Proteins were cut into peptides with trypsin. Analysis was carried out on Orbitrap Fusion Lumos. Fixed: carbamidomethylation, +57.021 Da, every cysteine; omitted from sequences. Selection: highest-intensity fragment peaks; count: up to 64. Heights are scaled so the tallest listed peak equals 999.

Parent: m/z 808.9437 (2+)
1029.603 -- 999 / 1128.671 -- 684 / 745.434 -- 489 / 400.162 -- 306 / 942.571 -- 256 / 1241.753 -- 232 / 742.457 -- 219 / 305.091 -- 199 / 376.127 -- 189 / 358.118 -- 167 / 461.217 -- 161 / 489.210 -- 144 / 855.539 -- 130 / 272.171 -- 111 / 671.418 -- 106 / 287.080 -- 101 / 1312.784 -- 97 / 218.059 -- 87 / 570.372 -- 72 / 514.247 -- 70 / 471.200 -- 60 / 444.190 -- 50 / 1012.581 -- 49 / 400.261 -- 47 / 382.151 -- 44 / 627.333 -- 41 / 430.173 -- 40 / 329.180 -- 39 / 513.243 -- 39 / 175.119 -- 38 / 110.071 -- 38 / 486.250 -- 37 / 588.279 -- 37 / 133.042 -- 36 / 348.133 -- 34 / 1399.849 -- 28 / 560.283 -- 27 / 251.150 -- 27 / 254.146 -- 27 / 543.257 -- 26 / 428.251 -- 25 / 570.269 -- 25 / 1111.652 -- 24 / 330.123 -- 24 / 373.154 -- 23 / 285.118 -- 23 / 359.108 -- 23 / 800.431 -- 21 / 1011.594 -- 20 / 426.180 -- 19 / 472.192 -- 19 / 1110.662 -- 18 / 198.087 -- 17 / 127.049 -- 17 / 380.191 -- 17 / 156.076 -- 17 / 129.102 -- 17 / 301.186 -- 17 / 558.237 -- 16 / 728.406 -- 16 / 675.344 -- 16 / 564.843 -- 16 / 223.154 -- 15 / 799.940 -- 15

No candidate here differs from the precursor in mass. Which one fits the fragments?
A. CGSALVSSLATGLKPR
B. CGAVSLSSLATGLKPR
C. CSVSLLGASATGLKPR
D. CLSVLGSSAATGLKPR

Candidate A. The matched b and y ions number 17 for A, 12 for B, 6 for C and 6 for D.

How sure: confident
Identified fragments: 133.042: a1 | 175.119: y1 | 218.059: b2 | 272.171: y2 | 287.080: b3-H2O | 305.091: b3 | 329.180: int(GSAL) | 348.133: a4 | 358.118: b4-H2O | 376.127: b4 | 461.217: a5 | 471.200: b5-H2O | 489.210: b5 | 560.283: a6 | 564.843: y11 2+ | 570.269: b6-H2O | 570.372: y5 | 588.279: b6 | 671.418: y6 | 742.457: y7 | 799.940: precursor-H2O 2+ | 800.431: precursor-NH3 2+ | 855.539: y8 | 942.571: y9 | 1011.594: y10-H2O | 1012.581: y10-NH3 | 1029.603: y10 | 1110.662: y11-H2O | 1111.652: y11-NH3 | 1128.671: y11 | 1241.753: y12 | 1312.784: y13